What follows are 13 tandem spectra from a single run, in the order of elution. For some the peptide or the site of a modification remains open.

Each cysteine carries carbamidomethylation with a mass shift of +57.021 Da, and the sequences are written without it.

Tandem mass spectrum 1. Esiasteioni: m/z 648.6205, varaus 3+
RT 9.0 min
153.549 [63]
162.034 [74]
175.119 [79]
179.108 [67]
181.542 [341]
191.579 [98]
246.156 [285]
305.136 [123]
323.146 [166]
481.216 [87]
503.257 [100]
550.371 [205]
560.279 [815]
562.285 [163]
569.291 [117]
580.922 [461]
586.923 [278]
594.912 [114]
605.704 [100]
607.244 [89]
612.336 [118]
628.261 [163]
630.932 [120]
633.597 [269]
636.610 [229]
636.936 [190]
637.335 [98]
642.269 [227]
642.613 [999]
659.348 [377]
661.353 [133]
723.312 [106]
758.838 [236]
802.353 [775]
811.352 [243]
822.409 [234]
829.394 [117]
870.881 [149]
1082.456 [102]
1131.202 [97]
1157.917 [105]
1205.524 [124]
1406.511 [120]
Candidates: no peptide assigned
Precursor neutral mass: 1942.840 Da

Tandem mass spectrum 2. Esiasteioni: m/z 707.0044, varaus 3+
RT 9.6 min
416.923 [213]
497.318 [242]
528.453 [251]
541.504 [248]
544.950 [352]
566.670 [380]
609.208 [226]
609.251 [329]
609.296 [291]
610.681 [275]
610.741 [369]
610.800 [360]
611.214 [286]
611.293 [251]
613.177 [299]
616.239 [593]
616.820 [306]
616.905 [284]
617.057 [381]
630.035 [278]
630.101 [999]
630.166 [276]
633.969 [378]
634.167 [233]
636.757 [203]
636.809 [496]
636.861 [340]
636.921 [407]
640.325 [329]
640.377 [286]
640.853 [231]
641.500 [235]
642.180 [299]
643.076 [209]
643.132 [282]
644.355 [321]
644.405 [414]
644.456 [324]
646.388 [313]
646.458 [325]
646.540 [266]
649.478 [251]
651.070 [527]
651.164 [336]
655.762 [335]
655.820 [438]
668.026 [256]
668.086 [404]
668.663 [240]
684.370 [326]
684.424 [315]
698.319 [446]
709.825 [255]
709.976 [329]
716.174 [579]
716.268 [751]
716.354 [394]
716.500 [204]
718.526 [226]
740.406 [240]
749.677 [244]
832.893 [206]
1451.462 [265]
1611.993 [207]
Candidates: no reliable match
Precursor neutral mass: 2117.991 Da

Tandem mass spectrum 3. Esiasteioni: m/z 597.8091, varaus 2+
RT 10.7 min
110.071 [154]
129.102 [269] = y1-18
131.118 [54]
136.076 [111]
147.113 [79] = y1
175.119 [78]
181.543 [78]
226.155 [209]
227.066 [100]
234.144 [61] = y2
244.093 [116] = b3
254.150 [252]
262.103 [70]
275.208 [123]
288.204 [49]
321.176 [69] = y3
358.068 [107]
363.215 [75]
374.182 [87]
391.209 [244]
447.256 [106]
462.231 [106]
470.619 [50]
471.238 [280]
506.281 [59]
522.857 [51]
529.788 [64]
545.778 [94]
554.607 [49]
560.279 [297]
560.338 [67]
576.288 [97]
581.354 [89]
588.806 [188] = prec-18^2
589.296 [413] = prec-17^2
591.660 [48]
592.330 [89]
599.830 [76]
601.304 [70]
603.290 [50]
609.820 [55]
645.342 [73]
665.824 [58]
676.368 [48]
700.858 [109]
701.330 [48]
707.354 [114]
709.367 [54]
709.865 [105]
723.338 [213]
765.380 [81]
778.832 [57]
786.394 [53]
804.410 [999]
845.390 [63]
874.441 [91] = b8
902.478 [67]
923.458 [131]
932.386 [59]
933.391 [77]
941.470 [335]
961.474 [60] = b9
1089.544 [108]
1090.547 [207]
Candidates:
1. EGGFIVRDSSK: 90%
Calculated monoisotopic mass: 1193.6041 Da | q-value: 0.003 | Protein: Tyrosine-protein kinase BTK (BTK, Q06187) | Protein's organism: Homo sapiens | Precursor neutral mass: 1193.604 Da

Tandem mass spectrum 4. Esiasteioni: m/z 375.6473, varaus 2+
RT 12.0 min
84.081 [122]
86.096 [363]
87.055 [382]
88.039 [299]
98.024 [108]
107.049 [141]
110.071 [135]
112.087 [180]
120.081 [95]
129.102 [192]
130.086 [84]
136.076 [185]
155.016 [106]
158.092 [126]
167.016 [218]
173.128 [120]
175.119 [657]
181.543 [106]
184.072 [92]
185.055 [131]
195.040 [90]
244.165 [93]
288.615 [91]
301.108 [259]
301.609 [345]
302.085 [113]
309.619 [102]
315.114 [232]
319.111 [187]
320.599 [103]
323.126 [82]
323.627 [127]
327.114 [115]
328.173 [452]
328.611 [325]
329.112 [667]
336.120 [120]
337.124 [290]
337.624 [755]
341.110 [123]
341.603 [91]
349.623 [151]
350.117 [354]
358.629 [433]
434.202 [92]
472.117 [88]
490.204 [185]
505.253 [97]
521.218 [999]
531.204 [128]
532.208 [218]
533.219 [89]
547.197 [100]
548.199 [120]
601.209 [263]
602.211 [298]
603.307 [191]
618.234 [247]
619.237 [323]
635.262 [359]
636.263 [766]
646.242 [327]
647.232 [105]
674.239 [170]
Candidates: no peptide assigned
Precursor neutral mass: 749.280 Da

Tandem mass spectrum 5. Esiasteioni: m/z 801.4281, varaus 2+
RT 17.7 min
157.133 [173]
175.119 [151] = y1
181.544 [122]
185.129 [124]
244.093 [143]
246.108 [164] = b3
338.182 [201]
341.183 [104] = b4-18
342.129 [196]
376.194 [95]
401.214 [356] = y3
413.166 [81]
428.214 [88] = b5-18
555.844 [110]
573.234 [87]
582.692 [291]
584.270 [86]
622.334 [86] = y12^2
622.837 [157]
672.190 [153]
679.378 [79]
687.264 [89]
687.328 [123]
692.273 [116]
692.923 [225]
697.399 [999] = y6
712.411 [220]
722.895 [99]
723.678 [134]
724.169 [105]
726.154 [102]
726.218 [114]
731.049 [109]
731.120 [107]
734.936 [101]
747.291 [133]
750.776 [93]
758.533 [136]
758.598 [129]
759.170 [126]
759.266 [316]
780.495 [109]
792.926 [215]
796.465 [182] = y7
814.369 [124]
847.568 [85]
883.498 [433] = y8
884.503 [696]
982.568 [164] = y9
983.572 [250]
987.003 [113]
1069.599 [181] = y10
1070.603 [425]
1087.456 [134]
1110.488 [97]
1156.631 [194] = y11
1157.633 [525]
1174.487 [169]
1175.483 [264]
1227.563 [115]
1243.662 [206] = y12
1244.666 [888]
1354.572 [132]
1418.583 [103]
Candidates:
1. TGSISSSVSVPAKPER: 99%
Calculated monoisotopic mass: 1600.8420 Da | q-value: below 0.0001 | Protein: Zinc finger CCCH domain-containing protein 14 (ZC3H14, Q6PJT7) | Protein's organism: Homo sapiens | Precursor neutral mass: 1600.842 Da

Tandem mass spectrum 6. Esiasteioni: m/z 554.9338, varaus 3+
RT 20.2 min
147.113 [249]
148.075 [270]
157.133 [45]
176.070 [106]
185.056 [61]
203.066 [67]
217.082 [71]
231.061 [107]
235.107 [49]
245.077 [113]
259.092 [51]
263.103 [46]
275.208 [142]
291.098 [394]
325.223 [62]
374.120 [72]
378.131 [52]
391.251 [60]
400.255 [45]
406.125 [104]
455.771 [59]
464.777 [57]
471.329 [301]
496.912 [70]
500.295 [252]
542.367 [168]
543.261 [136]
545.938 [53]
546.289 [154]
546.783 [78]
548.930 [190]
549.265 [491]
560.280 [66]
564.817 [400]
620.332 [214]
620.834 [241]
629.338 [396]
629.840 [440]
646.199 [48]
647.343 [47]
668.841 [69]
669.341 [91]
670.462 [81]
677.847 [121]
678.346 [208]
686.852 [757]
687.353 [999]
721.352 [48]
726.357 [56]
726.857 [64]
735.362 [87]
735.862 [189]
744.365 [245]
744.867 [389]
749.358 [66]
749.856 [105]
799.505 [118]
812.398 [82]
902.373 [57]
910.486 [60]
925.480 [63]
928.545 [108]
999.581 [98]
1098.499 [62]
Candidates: no reliable match
Precursor neutral mass: 1661.780 Da

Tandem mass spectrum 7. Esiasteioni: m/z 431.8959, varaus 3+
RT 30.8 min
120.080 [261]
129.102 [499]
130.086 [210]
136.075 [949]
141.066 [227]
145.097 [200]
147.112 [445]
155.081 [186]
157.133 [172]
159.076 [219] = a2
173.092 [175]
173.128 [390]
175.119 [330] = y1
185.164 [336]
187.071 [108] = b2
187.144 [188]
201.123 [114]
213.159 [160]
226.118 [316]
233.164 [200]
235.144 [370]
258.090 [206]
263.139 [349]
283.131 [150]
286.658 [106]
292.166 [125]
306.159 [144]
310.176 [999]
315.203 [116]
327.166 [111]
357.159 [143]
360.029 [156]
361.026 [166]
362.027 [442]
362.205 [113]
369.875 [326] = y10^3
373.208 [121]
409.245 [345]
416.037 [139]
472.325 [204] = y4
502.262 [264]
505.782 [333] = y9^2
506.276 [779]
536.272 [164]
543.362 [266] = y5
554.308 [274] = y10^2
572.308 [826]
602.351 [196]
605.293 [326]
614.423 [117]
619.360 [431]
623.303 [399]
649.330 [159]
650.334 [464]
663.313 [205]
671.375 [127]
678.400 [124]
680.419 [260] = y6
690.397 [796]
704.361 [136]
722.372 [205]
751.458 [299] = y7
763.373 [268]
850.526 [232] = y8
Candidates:
1. ADPCVAHALALR: 90%
Calculated monoisotopic mass: 1292.6659 Da | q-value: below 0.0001 | Protein: Leukocyte receptor cluster member 8 (LENG8, Q96PV6) | Protein's organism: Homo sapiens | Precursor neutral mass: 1292.666 Da

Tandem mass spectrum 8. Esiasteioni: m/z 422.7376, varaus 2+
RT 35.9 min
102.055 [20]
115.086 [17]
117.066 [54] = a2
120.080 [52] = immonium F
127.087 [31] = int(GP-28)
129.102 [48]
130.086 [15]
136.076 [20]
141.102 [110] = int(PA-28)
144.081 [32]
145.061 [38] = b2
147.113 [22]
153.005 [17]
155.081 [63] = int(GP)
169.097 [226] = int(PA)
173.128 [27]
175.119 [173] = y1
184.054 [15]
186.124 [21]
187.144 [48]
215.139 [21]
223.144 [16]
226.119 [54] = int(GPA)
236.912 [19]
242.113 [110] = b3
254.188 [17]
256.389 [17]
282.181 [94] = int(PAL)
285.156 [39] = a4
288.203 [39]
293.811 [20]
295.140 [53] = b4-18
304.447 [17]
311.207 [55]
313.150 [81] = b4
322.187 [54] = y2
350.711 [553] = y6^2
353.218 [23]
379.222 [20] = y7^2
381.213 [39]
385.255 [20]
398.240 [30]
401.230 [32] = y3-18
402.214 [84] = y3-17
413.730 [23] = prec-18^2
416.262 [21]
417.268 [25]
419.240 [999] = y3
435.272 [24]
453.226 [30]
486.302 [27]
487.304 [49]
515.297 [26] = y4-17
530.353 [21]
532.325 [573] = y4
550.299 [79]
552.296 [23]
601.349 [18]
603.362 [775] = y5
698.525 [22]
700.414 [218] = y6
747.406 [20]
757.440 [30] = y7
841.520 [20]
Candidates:
1. SGPALPFR: 99%
Calculated monoisotopic mass: 843.4603 Da | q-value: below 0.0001 | Protein: Nuclear factor related to kappa-B-binding protein (NFRKB, Q6P4R8) | Protein's organism: Homo sapiens | Precursor neutral mass: 843.461 Da

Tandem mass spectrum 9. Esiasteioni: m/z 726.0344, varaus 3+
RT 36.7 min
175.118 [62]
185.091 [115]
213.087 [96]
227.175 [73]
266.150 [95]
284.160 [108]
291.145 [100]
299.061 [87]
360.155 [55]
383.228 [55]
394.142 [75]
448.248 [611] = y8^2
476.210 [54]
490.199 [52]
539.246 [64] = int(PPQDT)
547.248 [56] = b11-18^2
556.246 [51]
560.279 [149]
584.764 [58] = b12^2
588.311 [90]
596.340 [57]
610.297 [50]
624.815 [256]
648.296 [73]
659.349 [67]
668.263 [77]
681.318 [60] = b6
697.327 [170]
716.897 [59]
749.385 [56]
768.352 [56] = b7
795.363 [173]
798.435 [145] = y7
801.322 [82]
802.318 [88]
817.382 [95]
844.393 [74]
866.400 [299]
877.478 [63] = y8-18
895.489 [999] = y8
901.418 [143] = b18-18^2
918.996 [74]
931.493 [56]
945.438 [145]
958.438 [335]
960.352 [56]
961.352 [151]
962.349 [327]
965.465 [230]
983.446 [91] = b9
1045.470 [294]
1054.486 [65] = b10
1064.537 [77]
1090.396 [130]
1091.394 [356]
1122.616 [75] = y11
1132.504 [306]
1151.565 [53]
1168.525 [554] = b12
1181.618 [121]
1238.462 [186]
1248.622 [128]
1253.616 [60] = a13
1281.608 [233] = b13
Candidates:
1. DLSDHLSSQAGGLPPQDTPIK: 90%
Calculated monoisotopic mass: 2175.0808 Da | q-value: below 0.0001 | Protein: TRAF3-interacting JNK-activating modulator (TRAF3IP3, Q9Y228) | Protein's organism: Homo sapiens | Precursor neutral mass: 2175.081 Da

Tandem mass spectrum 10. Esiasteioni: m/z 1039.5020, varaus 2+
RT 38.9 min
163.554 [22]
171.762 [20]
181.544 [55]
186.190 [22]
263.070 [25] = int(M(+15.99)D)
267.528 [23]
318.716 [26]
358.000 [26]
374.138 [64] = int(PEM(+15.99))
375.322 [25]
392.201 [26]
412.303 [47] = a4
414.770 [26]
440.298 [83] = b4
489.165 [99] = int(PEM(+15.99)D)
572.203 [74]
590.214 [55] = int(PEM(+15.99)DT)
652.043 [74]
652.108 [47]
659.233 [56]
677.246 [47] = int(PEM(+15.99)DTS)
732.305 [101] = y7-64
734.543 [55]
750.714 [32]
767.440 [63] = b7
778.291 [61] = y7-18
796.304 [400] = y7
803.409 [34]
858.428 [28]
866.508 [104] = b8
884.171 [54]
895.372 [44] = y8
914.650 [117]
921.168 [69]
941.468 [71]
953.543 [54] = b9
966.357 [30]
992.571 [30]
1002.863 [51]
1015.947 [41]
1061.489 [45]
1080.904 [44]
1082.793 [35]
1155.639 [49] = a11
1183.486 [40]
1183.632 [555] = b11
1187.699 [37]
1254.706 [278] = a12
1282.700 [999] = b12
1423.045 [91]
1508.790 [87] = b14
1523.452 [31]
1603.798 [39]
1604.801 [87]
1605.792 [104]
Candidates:
1. RLAVPTEVSTEVPEM(+15.99)DTST: 90%
Calculated monoisotopic mass: 2076.9885 Da | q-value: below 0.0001 | Protein: Zinc finger protein 593 (ZNF593, O00488) | Protein's organism: Homo sapiens | Precursor neutral mass: 2076.989 Da

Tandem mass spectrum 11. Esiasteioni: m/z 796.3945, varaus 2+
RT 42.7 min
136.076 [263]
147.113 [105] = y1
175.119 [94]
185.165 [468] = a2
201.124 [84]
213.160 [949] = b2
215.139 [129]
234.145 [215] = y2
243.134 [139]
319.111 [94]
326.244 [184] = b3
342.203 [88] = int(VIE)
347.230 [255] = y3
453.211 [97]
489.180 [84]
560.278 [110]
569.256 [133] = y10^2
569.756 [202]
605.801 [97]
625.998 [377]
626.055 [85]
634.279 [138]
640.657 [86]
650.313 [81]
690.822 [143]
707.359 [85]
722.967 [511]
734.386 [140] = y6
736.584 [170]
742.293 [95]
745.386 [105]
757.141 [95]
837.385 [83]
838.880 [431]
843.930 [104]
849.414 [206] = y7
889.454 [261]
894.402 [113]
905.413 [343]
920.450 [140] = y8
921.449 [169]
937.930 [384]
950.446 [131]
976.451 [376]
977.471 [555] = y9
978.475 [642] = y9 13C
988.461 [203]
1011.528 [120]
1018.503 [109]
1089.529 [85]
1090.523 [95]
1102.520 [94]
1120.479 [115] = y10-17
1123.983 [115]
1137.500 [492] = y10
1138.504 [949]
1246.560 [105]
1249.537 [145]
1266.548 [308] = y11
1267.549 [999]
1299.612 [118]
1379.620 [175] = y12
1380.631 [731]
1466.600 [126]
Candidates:
1. LVIECGADCNILSK: 99%
Calculated monoisotopic mass: 1590.7746 Da | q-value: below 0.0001 | Protein: M-phase phosphoprotein 8 (MPHOSPH8, Q99549) | Protein's organism: Homo sapiens | Precursor neutral mass: 1590.774 Da

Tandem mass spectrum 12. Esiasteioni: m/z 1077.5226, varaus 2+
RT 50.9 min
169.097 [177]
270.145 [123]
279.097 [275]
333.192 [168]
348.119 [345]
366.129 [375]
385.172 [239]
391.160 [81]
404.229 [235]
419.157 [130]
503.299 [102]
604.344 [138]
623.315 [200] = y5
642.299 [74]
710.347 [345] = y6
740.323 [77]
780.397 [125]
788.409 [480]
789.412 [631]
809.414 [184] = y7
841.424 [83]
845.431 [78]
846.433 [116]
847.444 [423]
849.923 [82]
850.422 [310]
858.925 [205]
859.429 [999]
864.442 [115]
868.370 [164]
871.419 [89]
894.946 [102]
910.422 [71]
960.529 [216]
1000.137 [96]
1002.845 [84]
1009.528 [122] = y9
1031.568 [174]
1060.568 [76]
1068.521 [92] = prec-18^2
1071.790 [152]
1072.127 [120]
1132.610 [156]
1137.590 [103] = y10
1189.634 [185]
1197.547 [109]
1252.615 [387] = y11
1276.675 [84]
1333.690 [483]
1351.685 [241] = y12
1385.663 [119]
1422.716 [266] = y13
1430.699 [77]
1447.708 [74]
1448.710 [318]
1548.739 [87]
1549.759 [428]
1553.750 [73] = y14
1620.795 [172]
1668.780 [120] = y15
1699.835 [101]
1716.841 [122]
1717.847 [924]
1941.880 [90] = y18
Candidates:
1. LVGSEDMAVDQSIVSPYTSR: 99%
Calculated monoisotopic mass: 2153.0310 Da | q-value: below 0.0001 | Protein: Cysteine-rich protein 2-binding protein (KAT14, Q9H8E8) | Protein's organism: Homo sapiens | Precursor neutral mass: 2153.031 Da

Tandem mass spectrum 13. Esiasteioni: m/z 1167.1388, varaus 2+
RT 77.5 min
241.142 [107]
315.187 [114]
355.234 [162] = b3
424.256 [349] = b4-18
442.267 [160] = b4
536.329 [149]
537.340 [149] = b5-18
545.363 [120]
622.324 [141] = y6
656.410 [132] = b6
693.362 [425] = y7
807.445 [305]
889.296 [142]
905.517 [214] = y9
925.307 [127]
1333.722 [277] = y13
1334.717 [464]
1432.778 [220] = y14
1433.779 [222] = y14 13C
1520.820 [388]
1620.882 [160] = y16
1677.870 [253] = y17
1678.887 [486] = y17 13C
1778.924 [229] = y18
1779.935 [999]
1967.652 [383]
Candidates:
1. LIQSITGTSVSQNVVIAMSGISK: 90%
Calculated monoisotopic mass: 2332.2672 Da | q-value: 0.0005 | Protein: Transcription initiation factor TFIID subunit 11 (TAF11, Q15544) | Protein's organism: Homo sapiens | Precursor neutral mass: 2332.263 Da

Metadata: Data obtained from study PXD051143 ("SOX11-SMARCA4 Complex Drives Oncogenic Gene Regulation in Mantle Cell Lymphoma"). Sample from Homo sapiens. Conditions of this sample: strain: JVM2; material: nuclear protein extract; genotype: BioID2 only (control); treatment: doxycycline 0.1 ug/mL and biotin 50 uM; time: 24 h; extract: streptavidin pull-down of biotinylated proteins. Cleaved with trypsin. Acquisition details: instrument Orbitrap Fusion Lumos, fragmentation HCD.